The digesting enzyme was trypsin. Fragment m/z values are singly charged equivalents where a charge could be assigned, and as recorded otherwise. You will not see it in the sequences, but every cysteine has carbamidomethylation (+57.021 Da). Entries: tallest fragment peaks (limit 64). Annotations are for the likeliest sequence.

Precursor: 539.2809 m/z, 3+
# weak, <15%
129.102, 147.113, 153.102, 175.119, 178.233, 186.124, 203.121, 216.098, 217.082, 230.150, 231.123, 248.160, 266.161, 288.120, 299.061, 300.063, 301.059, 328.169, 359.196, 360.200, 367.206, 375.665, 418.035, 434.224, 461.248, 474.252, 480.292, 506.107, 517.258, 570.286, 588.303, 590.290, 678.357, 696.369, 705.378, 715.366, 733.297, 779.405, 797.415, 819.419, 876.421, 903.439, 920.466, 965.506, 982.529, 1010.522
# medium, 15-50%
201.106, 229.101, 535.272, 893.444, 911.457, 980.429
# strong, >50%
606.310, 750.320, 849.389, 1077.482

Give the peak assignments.
| m/z | ion |
|---|---|
| 147.113 | y1 +K |
| 248.160 | y2 +T |
| 434.224 | y4 +GE |
| 535.272 | y5 +T |
| 606.310 | y6 +A |
| 705.378 | y7 +V |
| 819.419 | y8 +N |
| 920.466 | y9 +T |
| 266.161 | b2 +KH |
| 367.206 | b3 +T |
| 480.292 | b4 +L |
| 696.369 | b6 +SE |
| 797.415 | b7 +T |
| 911.457 | b8 +N |
| 1010.522 | b9 +V |
| 129.102 | y1-H2O |
| 230.150 | y2-H2O |
| 359.196 | y3-H2O |
| 517.258 | y5-H2O |
| 588.303 | y6-H2O |
| 903.439 | y9-NH3 |
| 678.357 | b6-H2O |
| 779.405 | b7-H2O |
| 893.444 | b8-H2O |
| 982.529 | a9 |
| 288.120 | internal-TGE |

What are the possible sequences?
KHTLSETNVATGETK 99%

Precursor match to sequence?
Theory gives m/z 539.2810; the error is then -0.3 ppm.

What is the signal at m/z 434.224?
m/z 434.224 corresponds to y4, i.e. the last 4 residues (GETK), charge 1+.

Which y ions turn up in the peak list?
y1, y2, y4, y5, y6, y7, y8 and y9.

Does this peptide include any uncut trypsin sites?
The chain stayed uncut after K1, which makes 1.